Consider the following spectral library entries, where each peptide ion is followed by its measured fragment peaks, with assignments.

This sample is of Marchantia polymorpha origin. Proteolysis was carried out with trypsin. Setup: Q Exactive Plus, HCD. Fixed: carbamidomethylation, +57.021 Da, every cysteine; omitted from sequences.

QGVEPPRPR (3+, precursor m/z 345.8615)
311.692[999] (y5²⁺)
339.857[350] (precursor-H2O³⁺)
367.208[167] (y6-H2O²⁺)
376.214[161] (y6²⁺)
454.258[107] (y8²⁺)
102.055[96] (imm. E)
129.102[87] (int. GV-CO)
303.179[85] (y5-NH3²⁺)
240.134[78]
396.188[78] (b4-H2O)
263.166[77] (y4²⁺)
508.299[74] (y4-NH3)
425.748[65] (y7²⁺)
272.171[63] (y2)
169.061[56] (b2-NH3)
175.119[55] (y1)
525.325[54] (y4)
168.076[52] (b2-H2O)
120.081[39]
267.145[37] (b3-H2O)
173.110[34]
243.146[32]
147.113[32]
101.071[29] (a1)
336.646[29]
140.082[29]
300.660[28]
622.378[27] (y5)
141.066[25]
605.347[25] (y5-NH3)
157.097[25] (int. GV)
509.774[25]
130.086[23]
248.160[23]
268.128[22] (b3-NH3)
201.122[21] (int. VE-CO)
254.653[21] (y4-NH3²⁺)
315.634[21]
229.118[20] (int. VE)
314.657[19]
112.087[17] (imm. R-NH3)
209.091[16]
171.113[16]
213.106[14]
291.655[14]
181.097[14]
368.203[14]
466.276[14]
483.301[14]
411.247[13] (y3-NH3)
488.283[13]
199.107[12]
302.686[12]
359.238[12]
212.140[12]
230.150[12]
158.092[10] (a2)
Conf.: 0.99

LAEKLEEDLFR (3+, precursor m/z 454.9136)
129.102[999]
921.466[680] (y7)
808.382[574] (y6)
525.284[399] (y8²⁺)
157.133[342] (a2)
625.324[301] (y10²⁺)
240.134[283] (int. EK-H2O)
679.339[265] (y5)
435.271[255] (y3)
175.119[216] (y1)
550.297[208] (y4)
580.799[156] (y9-H2O²⁺)
120.081[155] (imm. F)
185.128[149] (b2)
322.187[147] (y2)
397.244[138]
102.055[129] (imm. E)
442.266[118] (b4)
173.092[112] (int. AE-CO)
1049.564[107] (y8)
790.371[92] (y6-H2O)
589.807[79] (y9²⁺)
136.075[77]
371.228[75] (int. EKL)
583.343[73]
201.086[71] (int. AE)
424.254[70] (b4-H2O)
516.775[60] (y8-NH3²⁺)
183.149[55]
211.143[52]
353.218[51] (int. EKL-H2O)
110.071[50]
329.181[45] (int. AEK)
516.277[42] (y8-H2O²⁺)
197.128[42]
305.160[41] (y2-NH3)
661.326[40] (y5-H2O)
147.112[38]
222.123[38]
616.317[37] (y10-H2O²⁺)
399.224[36]
335.206[36]
258.144[36] (int. EK)
169.133[35]
173.128[35]
470.258[34]
201.123[34]
793.478[34]
571.306[34]
540.285[33]
158.092[33] (y1-NH3)
155.081[32]
102.385[32]
228.134[31]
357.174[31]
687.356[30]
197.165[30]
243.133[30] (int. LE)
903.454[30] (y7-H2O)
696.428[29]
786.423[28]
270.180[27]
157.120[27]
572.296[26]
Conf.: 0.99

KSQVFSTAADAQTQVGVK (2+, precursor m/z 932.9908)
1275.661[999] (y13)
1422.714[906] (y14)
924.476[798] (precursor-NH3²⁺)
923.986[686] (precursor-H2O²⁺)
830.474[595] (y8)
103.666[516]
129.102[494] (y1-H2O)
443.264[465] (b4)
1016.537[428] (y10)
1188.620[405] (y12)
1035.520[390] (b10)
147.113[382] (y1)
849.455[377] (b8)
1276.682[358]
590.328[334] (b5)
303.203[324] (y3)
1899.505[311]
315.165[302] (int. SQV)
945.486[295] (y9)
1893.314[291]
402.278[290] (y4)
561.290[272]
714.231[258]
1077.104[248]
644.760[246]
1686.265[241]
106.531[224]
210.635[223]
511.416[220]
170.468[220]
271.309[208]
134.301[194]
Conf.: 0.99

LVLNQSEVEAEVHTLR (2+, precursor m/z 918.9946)
1269.640[999] (y11)
954.498[782] (y8)
213.159[708] (b2)
812.915[642] (y14²⁺)
1053.568[611] (y9)
825.456[494] (y7)
185.164[460] (a2)
526.309[452] (y4)
1182.608[432] (y10)
756.373[376] (y13²⁺)
1511.741[338] (y13)
1397.702[308] (y12)
910.482[302] (precursor-NH3²⁺)
625.377[268] (y5)
389.249[254] (y3)
754.419[239] (y6)
175.118[239] (y1)
243.108[204] (int. NQ)
356.192[197] (int. LNQ)
326.243[196] (b3)
804.407[187] (y14-NH3²⁺)
228.134[173] (int. LN)
1624.831[169] (y14)
909.990[149] (precursor-H2O²⁺)
568.345[144] (b5)
803.911[134] (y14-H2O²⁺)
288.202[131] (y2)
440.286[127] (b4)
747.866[109] (y13-NH3²⁺)
129.102[105]
1380.677[105] (y12-NH3)
690.348[98] (y12-H2O²⁺)
699.355[92] (y12²⁺)
551.318[88] (b5-NH3)
901.478[82]
1251.622[78] (y11-H2O)
862.453[76] (y15²⁺)
457.312[76]
867.942[74]
101.071[73] (imm. Q)
690.840[71] (y12-NH3²⁺)
747.371[70] (y13-H2O²⁺)
738.856[69]
455.260[67] (int. VLNQ)
226.082[63]
245.161[63]
120.081[61]
1448.733[61] (b13)
242.149[61]
102.111[60]
866.451[60] (b8-NH3)
339.163[60]
761.857[58]
784.426[57]
671.333[57]
200.139[57] (int. LN-CO)
136.075[57]
1494.717[56] (y13-NH3)
244.165[55]
1164.613[55]
1379.672[53]
883.488[52] (b8)
1403.685[52]
395.267[52]
Conf.: 0.99